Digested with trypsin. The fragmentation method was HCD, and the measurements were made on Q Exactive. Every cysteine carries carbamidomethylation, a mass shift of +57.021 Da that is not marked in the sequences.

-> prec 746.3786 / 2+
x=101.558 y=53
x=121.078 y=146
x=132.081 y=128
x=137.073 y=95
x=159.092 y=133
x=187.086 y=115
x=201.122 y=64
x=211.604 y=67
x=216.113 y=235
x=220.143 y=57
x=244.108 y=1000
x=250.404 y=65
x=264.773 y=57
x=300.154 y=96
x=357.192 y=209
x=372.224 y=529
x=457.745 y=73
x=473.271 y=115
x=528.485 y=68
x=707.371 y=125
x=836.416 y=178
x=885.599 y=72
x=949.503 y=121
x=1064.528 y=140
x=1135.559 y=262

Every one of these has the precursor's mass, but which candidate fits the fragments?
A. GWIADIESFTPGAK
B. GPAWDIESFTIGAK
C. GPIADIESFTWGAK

(A)
Ion matches (b and y): 9 for A, 0 for B and 0 for C.

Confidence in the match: 0.99
Peak labels: 372.224 y4; 473.271 y5; 707.371 y7; 836.416 y8; 949.503 y9; 1064.528 y10; 1135.559 y11; 244.108 b2; 357.192 b3; 201.122 y2-17; 216.113 a2; 300.154 internal-IAD; 159.092 imm W